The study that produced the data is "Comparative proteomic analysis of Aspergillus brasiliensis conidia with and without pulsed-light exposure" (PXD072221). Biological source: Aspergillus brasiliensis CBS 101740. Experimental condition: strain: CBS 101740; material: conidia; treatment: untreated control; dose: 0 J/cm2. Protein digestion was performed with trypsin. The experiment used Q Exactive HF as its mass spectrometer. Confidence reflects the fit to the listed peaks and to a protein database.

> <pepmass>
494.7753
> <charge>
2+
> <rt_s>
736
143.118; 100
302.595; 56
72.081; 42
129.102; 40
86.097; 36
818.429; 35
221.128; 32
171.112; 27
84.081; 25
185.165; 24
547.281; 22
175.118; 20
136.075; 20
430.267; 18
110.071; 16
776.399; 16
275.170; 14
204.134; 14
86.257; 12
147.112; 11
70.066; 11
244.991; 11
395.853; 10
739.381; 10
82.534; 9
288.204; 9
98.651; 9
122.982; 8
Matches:
#1 AVGTLGNTAGK (confidence 0.99)
Modifications: none
Elemental formula: C41H73N13O15
Precursor error: +1.2 ppm
Matched intensity: 56%
Backbone bonds with an ion: 5 of 10
Protein: Uncharacterized protein (ASPBRDRAFT_66875, A0A1L9UDS5)
Position in protein: 191-201
Taxon: Aspergillus brasiliensis
Order taken from the database: A1-V2, G3-L5, G6-T8
Marked peaks: 72.081 [V immonium], 84.081 [K-NH3 immonium], 86.097 [L/I immonium], 129.102 [y1-H2O], 143.118 [a2], 147.112 [y1], 171.112 [b2], 204.134 [y2], 275.170 [y3], 547.281 [y6], 818.429 [y9]